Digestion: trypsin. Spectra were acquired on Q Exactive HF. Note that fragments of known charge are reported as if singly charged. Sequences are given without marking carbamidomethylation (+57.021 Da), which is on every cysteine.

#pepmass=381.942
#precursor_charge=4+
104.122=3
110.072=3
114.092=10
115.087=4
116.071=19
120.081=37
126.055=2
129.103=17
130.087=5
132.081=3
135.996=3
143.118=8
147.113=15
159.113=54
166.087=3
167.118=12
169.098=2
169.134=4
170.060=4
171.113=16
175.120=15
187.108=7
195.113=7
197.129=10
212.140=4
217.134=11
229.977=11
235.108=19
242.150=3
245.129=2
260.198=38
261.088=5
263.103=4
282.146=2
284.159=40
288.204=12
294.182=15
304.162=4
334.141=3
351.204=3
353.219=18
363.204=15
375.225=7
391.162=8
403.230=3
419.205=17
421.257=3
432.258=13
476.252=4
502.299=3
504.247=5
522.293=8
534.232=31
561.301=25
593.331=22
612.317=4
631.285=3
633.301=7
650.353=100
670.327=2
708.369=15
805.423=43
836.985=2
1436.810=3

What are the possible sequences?
1) SVDFRDPFEKER: high, 99%

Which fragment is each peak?
175.12 = y1, 304.16 = y2, 432.26 = y3, 561.30 = y4, 708.37 = y5, 805.42 = y6, 612.32 = y9++, 187.11 = b2, 169.10 = b2-H2O, 159.11 = a2, 419.21 = int DFR, 534.23 = int DFRD, 120.08 = imm. F

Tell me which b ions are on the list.
b2.